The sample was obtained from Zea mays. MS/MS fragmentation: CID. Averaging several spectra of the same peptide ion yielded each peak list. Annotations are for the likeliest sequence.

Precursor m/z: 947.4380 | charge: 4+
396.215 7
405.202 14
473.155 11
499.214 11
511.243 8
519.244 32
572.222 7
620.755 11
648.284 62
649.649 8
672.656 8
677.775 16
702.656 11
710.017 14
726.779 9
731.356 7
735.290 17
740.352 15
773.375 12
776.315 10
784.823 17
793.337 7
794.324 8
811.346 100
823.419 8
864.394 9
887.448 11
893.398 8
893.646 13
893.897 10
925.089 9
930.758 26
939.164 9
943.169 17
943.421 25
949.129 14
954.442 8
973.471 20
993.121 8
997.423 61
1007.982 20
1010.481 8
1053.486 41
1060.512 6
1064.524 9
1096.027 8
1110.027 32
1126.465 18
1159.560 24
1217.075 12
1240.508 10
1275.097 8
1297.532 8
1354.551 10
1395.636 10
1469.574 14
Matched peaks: 405.20 (y3 +TER), 519.24 (y4 +N), 648.28 (y5 +E), 811.35 (y6 +Y), 997.42 (y7 +W), 499.21 (y7^2+), 1126.47 (y8 +E), 1240.51 (y9 +N), 620.76 (y9^2+), 1297.53 (y10 +G), 1354.55 (y11 +G), 677.78 (y11^2+), 1469.57 (y12 +D), 735.29 (y12^2+), 784.82 (y13^2+ +V), 396.22 (b5), 511.24 (b6 +D), 740.35 (b8 +QT), 823.42 (b17^2+), 887.45 (b18^2+ +Q), 973.47 (b20^2+ +GD), 1053.49 (b21^2+ +C(cam)), 1110.03 (b22^2+ +I), 1159.56 (b23^2+ +V), 1217.08 (b24^2+ +D), 1395.64 (b28^2+), 793.34 (y6-H2O), 794.32 (y6-NH3), 726.78 (y12-NH3^2+), 776.32 (y13-NH3^2+), 943.17 (prec-NH3^4+), 943.42 (prec-NH3^4+ iso1)
Rank 1: AGAPVDQTIATLAAHLDQGDC(cam)IVDGGNEWYENTER
Conf.: very high, 99%
Elemental formula: C160H244N46O59S | Cleavages seen: 18 of 34 | Residues whose order the peaks leave open: A1-V5, Q7-T8, I9-D17, G19-D20, T33-R35